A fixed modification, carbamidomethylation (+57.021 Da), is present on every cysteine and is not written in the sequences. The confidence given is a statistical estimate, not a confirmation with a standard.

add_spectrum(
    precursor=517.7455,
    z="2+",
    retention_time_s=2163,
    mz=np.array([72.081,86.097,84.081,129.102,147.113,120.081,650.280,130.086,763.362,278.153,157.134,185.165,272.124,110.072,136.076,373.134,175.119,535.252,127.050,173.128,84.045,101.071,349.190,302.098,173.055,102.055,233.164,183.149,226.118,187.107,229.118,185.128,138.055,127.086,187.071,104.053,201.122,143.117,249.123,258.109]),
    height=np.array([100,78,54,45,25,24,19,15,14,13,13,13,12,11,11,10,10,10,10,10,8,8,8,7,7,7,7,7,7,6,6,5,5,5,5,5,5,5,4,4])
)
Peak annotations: 72.081 (immonium V), 84.081 (immonium K-NH3), 86.097 (immonium L/I), 104.053 (immonium M), 129.102 (y1-H2O), 130.086 (y1-NH3), 147.113 (y1), 173.055 (b2), 187.071 (int DA), 201.122 (int LD-CO), 229.118 (int LD), 258.109 (int ADA), 272.124 (b3), 278.153 (y2), 302.098 (int DAD), 349.190 (y3), 373.134 (int DADA), 535.252 (y5), 650.280 (y6), 763.362 (y7)
Putative peptide: GDVLDADAMK
Reliability: 0.99
Formula: C42H71N11O17S
Mass error: +1.4 ppm
Share of listed intensity explained: 72%
Cleavages seen: 7 of 9
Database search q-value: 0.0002
Species: Phaeocystis antarctica
Observed mass: 1033.476 Da
Order not fixed by the main ion series: G1-D2, A6-D7

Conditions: Species: Phaeocystis antarctica. Protein digestion was performed with trypsin. MS used: Q Exactive.